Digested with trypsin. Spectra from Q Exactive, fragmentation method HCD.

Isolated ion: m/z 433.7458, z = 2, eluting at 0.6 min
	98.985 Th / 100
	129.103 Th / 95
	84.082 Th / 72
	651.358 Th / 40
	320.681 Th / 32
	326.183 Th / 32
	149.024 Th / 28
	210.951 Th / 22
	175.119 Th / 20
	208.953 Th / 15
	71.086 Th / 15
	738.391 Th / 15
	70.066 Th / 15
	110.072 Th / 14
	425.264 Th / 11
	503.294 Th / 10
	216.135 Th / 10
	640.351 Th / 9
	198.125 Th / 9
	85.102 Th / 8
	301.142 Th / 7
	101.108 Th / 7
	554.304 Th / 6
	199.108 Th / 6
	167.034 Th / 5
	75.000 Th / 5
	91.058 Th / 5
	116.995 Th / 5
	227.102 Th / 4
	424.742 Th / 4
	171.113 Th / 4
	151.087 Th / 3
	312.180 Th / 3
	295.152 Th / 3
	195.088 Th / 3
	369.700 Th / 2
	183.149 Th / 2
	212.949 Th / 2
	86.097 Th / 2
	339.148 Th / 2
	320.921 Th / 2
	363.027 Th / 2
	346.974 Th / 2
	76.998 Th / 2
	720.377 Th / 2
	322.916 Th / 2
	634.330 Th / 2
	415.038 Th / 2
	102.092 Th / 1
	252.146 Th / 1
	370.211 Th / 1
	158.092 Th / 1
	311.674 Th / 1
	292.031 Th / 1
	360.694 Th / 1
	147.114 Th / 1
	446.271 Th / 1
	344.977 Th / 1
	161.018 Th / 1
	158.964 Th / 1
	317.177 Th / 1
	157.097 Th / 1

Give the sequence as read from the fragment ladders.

Precursor m/z 433.7458 at 2+ works out to 865.477 Da neutral mass.

y ladder from the C-terminus, baseline water + proton = 19.018:
y1 175.119: +156.101 = R
y2 312.180: +137.061 = H
y3 425.264: +113.084 = L/I
y4 554.304: +129.040 = E
y5 651.358: +97.054 = P
y6 738.391: +87.033 = S
Subtract the last y ion from the whole peptide (MH+): 128.09 = K

The spectrum matches KSPEIHR, whose calculated mass is 865.477 Da. The mass differences alone cannot distinguish L from I.

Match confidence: confident
Matched peaks: imm. P = 70.066, imm. K-NH3 = 84.082, imm. L/I = 86.097, a1 = 101.108, imm. H = 110.072, y1-NH3 = 158.092, y1 = 175.119, b2-H2O = 198.125, b2-NH3 = 199.108, b2 = 216.135, y2-NH3 = 295.152, y2 = 312.180, y5-H2O^2 = 317.177, y5^2 = 326.183, y6-H2O^2 = 360.694, y6^2 = 369.700, precursor-H2O^2 = 424.742, y3 = 425.264, y4 = 554.304, y5-NH3 = 634.330, y5 = 651.358, y6-H2O = 720.377, y6 = 738.391